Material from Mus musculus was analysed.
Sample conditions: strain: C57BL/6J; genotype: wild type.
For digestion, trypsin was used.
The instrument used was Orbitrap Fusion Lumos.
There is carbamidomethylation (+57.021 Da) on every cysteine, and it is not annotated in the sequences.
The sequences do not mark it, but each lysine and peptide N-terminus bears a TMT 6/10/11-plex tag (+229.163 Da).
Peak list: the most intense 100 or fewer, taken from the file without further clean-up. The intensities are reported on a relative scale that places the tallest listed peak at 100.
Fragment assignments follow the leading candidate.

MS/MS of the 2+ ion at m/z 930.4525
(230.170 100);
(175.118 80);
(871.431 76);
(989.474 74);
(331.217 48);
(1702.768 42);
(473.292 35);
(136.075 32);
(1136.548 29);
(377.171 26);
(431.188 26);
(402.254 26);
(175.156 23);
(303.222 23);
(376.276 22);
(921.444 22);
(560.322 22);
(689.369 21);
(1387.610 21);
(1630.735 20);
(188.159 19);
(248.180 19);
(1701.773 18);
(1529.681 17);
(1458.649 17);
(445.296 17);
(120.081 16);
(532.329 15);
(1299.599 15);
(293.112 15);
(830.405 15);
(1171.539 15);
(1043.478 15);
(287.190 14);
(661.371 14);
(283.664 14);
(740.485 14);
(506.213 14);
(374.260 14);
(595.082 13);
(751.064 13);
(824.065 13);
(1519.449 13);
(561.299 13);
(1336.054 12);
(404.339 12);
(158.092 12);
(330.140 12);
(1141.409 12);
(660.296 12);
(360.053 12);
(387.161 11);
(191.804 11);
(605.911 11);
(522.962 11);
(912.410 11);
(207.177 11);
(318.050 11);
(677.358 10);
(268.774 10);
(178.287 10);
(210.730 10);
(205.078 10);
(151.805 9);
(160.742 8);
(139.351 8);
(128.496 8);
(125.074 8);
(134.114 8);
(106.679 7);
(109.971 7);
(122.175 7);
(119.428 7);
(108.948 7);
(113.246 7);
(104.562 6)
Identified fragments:
imm(F) 120.081
imm(Y) 136.075
y1-NH3 158.092
y1 175.118
whole tag 230.170
a1 303.222
y3-NH3 330.140
b1 331.217
a2 374.260
b2 402.254
y4-NH3 431.188
a3 445.296
b3 473.292
a4 532.329
b4 560.322
y5 561.299
a5 661.371
b5 689.369
y7 871.431
p-H2O^2 921.444
b8 989.474
y9 1043.478
b9 1136.548
y10 1171.539
b10 1299.599
y12 1387.610
y13 1458.649
y14 1529.681
Rank 1: TAASEQGDFYITGDR
Reliability: secure
Lower-ranked matches: none
Modifications: only the fixed ones
Formula: C77[13C]4H123N20[15N]O29
Calculated mass: 1858.8900 Da
Bond coverage: 10 of 14
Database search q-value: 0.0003
Protein: Acyl-coenzyme A synthetase ACSM5, mitochondrial (Acsm5, Q8BGA8)
Location: 441-455
Species: Mus musculus
Observed mass: 1858.890 Da